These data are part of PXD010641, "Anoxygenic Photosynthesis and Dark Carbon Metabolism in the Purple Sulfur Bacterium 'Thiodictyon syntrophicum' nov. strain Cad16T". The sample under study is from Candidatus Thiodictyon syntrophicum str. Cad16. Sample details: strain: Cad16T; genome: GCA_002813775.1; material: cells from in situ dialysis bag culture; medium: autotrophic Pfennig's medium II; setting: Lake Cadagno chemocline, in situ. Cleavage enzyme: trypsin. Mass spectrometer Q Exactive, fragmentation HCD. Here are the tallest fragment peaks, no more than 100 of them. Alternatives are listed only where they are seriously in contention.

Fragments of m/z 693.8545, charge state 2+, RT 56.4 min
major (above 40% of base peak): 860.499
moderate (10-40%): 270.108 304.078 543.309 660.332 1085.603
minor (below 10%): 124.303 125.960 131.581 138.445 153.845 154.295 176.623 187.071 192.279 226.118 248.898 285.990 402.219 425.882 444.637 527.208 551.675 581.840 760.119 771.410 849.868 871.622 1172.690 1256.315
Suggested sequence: GEDPGAPAVLAAYR
Match probability: 0.60
Could also be: -
Peak labels:
  187.071 b2
  226.118 PGA internal
  270.108 DPG internal
  527.208 b6
  543.309 y11++
  860.499 y8
  1085.603 y11